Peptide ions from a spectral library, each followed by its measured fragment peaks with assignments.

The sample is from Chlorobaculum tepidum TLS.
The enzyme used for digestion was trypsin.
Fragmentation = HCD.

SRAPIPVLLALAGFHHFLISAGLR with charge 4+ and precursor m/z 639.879
185.1284 175 LA internal
192.6215 96
197.1286 165 PV internal
201.1231 132 IS internal
203.0427 75
213.1600 91 VL internal
214.8855 87
220.8792 74
226.3081 87
227.1751 163 LL internal
242.1490 96 LAG internal
242.5511 73
285.4562 79
286.2610 110
297.6885 98
298.2129 118 LLA internal
303.2452 128
310.2119 120 IPV internal
311.6869 454 b6++
329.3234 797
341.7727 93
346.2291 91
347.2242 121
361.2205 242 b7++
361.2462 85
398.2729 87
405.3200 125
416.2596 115 y4
417.7636 520 b8++
474.3065 289 b9++
486.8892 94
497.3194 234 a5
503.2939 298 y5
507.2956 109 y9++
509.8246 135 b10++
525.3141 866 b5
542.5086 92
575.8282 193 y10++
597.3180 107
608.2820 96
616.3757 247 y6
622.3992 100
642.5692 85
649.3589 117 y11++
671.8113 102
677.8721 334 y12++
693.4378 185 a7
704.3932 125
713.3920 744 y13++
713.6931 85
721.4353 939 b7
729.4598 310 y7
768.8637 95
769.9323 636 y14++
801.0145 87
805.4512 712 y15++
805.9526 806 y15++ iso1
807.5316 107
834.5195 999 b8
854.9656 101
861.9937 429 y16++
862.4949 516 y16++ iso1
876.5295 578 y8
918.5348 271 y17++
919.0353 463 y17++ iso1
1003.3085 95
1003.4810 120
1003.6188 115
1013.5882 879 y9
1018.6358 266 b10
1150.6431 215 y10
1183.2450 102
Conf.: confident, 99%

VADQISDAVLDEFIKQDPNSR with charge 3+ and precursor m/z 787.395
187.0712 63 AD internal
187.1436 45
197.1277 54
199.1075 44
200.1392 45
203.0660 48 SD internal
213.0863 36 DP internal
214.1546 62
216.0973 38 DQ-CO internal
217.0813 60 DE-CO internal
218.1496 50
222.6149 26
226.0821 44
227.0667 47 DE-H2O internal
228.1338 125
231.0967 73
244.0923 292 DQ internal
245.0775 34 DE internal
249.1200 32
274.1028 258 SDA internal
277.1180 39 EF internal
286.1396 146 b3
296.1985 30
298.1406 39 ISD-H2O internal
300.1185 51
303.1657 127
311.1702 51
312.1544 66
315.1296 136 ADQ internal
316.1488 30 ISD internal
322.1374 30
330.2011 29
339.1657 50
341.2175 64
343.1259 37
345.1765 53
357.1772 77 DQI internal
360.8966 26
373.1718 99 SDAV internal
383.1924 48
386.2015 31 a4
387.1879 32 ISDA internal
392.1457 46 DEF internal
414.1975 142 b4
429.1604 94
447.1718 84
456.2167 32 y4-NH3
458.2249 63
473.2465 999 y4
486.2557 43
498.2196 45
505.2282 58 LDEF internal
511.4131 42
542.2461 39
553.2974 43
579.2809 30
588.2718 102 y5
620.8463 36
638.2783 31
639.2618 38
656.2904 36
675.3282 49
680.6765 36
716.3305 160 y6
723.3492 37
731.3708 145 y12++
754.9523 46
769.3745 43
816.4232 98 y14++
844.4261 330 y7
873.9371 59 y15++
877.3995 36
889.9222 29
917.4506 286 y16++
957.5084 200 y8
973.9946 121 y17++
1029.5067 37 y18-NH3++
1054.5153 53
1104.5790 155 y9
1233.6211 148 y10
1331.6232 32 y11-NH3
1348.6486 255 y11
1361.6603 87
1381.6254 36
1461.7321 301 y12
1852.5668 40
Conf.: confident, 99%